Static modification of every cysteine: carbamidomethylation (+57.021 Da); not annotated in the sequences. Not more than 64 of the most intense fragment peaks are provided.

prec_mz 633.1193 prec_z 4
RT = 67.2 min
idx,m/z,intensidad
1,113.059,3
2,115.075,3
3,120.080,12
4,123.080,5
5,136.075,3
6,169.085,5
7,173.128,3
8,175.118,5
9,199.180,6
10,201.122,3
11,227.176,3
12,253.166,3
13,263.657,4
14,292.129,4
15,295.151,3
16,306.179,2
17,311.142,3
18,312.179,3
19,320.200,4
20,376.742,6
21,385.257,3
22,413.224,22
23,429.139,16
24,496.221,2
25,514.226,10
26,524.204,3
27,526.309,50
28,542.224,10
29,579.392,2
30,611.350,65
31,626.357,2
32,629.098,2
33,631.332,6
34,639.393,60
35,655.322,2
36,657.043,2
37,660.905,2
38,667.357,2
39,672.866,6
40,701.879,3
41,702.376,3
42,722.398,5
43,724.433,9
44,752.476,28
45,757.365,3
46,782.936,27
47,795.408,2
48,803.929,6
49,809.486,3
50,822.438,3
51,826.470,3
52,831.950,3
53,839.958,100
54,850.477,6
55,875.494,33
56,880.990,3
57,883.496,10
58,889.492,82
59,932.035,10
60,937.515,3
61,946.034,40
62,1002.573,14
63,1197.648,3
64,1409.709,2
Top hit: LRPVITELERIEDNVLIITHR
Conf.: secure
PTMs: none; Monoisotopic mass: 2528.4439 Da; Matched intensity: 62%; Bond coverage: 11 of 20; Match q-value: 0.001; Protein match: 6-phosphofructo-2-kinase 1 (PFK26, P40433); Location: 546-566; Species: Saccharomyces cerevisiae; Measured neutral mass: 2528.448 Da
Labelled peaks: 175.118 y1+, 199.180 internal LI-CO, 227.176 internal LI, 253.166 b2-NH3+, 263.657 y4++, 295.151 y2-NH3+, 312.179 y2+, 320.200 y5++, 376.742 y6++, 413.224 y3+, 526.309 y4+, 579.392 b5+, 639.393 y5+, 660.905 b11++, 752.476 y6+, 782.936 b13++, 809.486 b7+, 839.958 b14++, 889.492 b15++, 937.515 b16-NH3++, 946.034 b16++, 1002.573 b17++

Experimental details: This one is from Saccharomyces cerevisiae. The study examines how the AT-hook in the catalytic subunit Snf2 regulates yeast SWI/SNF chromatin remodeling activity. Here, purified yeast SWI/SNF bound to nucleosomes was chemically crosslinked and analysed by crosslinking mass spectrometry to map contacts of the AT-hook with the SnAC and ATPase domains and with histones. The sample: material: purified SWI/SNF complex bound to nucleosomes; treatment: BS3 crosslinking; dose: 115 uM BS3; time: 2 h crosslinking. The peptides come from proteins digested with trypsin. MS/MS on LTQ Orbitrap Elite, fragmentation by HCD.